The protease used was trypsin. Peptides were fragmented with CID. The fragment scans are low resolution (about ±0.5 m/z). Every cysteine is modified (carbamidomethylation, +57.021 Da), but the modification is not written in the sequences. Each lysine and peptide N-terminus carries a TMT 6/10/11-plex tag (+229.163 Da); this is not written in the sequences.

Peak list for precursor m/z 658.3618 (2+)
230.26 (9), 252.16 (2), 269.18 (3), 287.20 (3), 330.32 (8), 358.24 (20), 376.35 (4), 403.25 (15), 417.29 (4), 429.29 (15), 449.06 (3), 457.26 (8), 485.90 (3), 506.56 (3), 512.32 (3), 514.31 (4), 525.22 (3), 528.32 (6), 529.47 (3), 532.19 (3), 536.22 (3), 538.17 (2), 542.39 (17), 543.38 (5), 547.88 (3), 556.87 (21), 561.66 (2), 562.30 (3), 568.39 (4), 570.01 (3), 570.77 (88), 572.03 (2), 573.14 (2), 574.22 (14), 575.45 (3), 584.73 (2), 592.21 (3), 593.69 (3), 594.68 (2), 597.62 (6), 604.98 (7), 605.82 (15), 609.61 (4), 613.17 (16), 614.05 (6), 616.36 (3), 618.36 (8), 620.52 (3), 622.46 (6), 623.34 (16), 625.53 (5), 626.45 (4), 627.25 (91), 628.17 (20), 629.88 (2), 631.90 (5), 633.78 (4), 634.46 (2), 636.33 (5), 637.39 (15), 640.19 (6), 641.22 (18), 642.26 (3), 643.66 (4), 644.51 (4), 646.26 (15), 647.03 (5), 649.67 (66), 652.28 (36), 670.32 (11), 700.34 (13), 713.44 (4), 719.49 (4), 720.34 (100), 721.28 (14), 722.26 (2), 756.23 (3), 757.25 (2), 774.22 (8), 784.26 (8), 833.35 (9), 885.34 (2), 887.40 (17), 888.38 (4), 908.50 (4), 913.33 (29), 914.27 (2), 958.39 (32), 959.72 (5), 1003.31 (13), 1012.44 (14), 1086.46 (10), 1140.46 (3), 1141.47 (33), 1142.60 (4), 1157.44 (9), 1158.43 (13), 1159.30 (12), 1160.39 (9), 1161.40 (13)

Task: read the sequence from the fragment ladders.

The precursor at m/z 658.3618 with charge 2+ has a neutral mass of 1314.709 Da.

y series, read from the C-terminus, beginning at water plus a proton (19.018):
y ion 403.25: +384.23 = residues not identified by this step
y ion 532.19: +128.94 = E
y ion 646.26: +114.07 = N
y ion 774.22: +127.96 = Q
y ion 887.40: +113.18 = L/I
y ion 958.39: +70.99 = A
Step from the last y ion to MH+: 357.33 = Q with the terminal +229.16

The b-ion series, read from the N-terminus, with a start of 1.007 (one proton):
b1 358.24: +357.23 = Q with the terminal +229.16
b2 429.29: +71.05 = A
b3 542.39: +113.10 = L/I
b4 670.32: +127.93 = Q
b5 784.26: +113.94 = N
b6 913.33: +129.07 = E
b7 1012.44: +99.11 = V
b8 1141.47: +129.03 = E
Beyond the last b ion, up to the whole peptide (MH+, less water): 156.24 = R

matched_peptide = QALQNEVER; calculated_mass = 1314.709 Da. The steps do not tell L from I, so the letters chosen there are not shown by the ladders.

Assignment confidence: high
Annotation:
  649.67 precursor-H2O(2+)
  652.28 b4-H2O
  1141.47 b8
  958.39 y8
  913.33 b6
  358.24 b1
  542.39 b3
  887.40 y7
  403.25 y3
  429.29 b2
  646.26 y5
  1012.44 b7
  670.32 b4
  774.22 y6
  330.32 a1
  784.26 b5
  543.38 b3 13C
  888.38 y7 13C
  1142.60 b8 13C
  532.19 y4
  525.22 b3-NH3
  914.27 b6 13C